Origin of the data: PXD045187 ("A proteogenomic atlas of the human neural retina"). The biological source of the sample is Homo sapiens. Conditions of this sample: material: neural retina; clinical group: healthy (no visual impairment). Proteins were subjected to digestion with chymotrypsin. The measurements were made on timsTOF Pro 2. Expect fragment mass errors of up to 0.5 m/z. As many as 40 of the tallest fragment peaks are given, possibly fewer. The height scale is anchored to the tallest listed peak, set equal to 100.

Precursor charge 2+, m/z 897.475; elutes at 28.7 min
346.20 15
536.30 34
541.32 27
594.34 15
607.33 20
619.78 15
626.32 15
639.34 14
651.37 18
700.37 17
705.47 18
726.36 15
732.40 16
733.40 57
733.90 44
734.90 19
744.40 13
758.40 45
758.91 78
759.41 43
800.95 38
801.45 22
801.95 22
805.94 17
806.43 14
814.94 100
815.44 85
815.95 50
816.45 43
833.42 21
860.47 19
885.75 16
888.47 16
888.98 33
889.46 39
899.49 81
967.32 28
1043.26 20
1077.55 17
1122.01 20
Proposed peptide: GGTLPKYDGKAVAEQLF
Confidence in the match: 0.90
PTMs: none; Calculated mass: 1792.9359 Da; Share of listed intensity explained: 28%; Backbone bonds with an ion: 7 of 16; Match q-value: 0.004; Organism: Homo sapiens; Observed mass: 1792.935 Da; Stretches of unproven order: G1-L4, P5-Y7, D8-G9, K10-V12, E14-Q15
Fragment assignments: 814.94: b16^2; 733.40: y13^2; 758.40: b15^2; 889.46: b9; 536.30: y4; 607.33: y5; 1077.55: y10; 700.37: b7-NH3; 594.34: b12^2